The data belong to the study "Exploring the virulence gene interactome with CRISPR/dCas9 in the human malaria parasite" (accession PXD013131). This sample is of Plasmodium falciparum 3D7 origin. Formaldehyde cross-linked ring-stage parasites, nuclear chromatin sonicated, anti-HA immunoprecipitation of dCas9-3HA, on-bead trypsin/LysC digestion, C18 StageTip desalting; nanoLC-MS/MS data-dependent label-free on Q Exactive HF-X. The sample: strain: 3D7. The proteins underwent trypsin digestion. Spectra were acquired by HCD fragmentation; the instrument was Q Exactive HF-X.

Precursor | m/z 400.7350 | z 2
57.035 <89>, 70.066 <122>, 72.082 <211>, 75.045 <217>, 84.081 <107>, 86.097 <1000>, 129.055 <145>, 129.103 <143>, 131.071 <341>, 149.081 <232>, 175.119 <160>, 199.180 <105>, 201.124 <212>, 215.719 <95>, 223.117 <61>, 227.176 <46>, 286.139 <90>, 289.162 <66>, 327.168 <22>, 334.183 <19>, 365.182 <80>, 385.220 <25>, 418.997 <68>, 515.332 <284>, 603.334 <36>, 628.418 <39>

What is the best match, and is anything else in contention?
GDILLNR
Conf.: highly likely

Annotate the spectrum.
175.12 y1, 289.16 y2, 515.33 y4, 628.42 y5, 286.14 b3, 385.22 y3-NH3, 199.18 int. IL-CO, 227.18 int. IL, 86.10 imm(L/I)

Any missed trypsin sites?
No, none.

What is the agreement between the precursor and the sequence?
With a calculated m/z of 400.7349, the error comes to +0.3 ppm.

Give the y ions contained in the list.
y1, y2, y4 and y5.